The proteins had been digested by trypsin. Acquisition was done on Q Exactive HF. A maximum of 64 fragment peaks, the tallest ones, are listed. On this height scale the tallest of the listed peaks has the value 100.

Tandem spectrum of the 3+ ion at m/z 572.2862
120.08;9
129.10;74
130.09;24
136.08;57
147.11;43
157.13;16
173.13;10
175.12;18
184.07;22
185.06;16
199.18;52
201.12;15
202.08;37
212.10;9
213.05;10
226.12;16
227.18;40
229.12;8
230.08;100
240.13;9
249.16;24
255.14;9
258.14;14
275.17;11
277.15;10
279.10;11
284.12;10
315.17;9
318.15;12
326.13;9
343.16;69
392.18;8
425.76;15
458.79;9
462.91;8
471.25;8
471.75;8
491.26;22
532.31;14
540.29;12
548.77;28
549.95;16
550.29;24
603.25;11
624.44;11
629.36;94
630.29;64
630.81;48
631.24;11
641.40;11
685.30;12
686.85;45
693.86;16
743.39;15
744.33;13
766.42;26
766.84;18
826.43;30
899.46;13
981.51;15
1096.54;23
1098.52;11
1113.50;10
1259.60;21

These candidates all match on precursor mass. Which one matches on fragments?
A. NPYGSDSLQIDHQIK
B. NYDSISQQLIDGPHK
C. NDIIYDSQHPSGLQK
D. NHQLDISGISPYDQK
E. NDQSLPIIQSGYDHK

NDIIYDSQHPSGLQK, option C.

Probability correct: 0.99
Peaks accounted for:
129.10  y1-H2O
130.09  y1-NH3
136.08  Y immonium
147.11  y1
199.18  internal-II-CO
201.12  internal-DI-CO
202.08  a2
213.05  b2-NH3
227.18  internal-II
229.12  internal-DI
230.08  b2
249.16  internal-IY-CO
258.14  y2-NH3
275.17  y2
277.15  internal-IY
279.10  internal-YD
315.17  a3
326.13  b3-NH3
343.16  b3
392.18  internal-IYD
491.26  y9++
532.31  y5
548.77  y10++
629.36  y6
686.85  y12++
743.39  y13++
766.42  y7
981.51  y9
1096.54  y10
1259.60  y11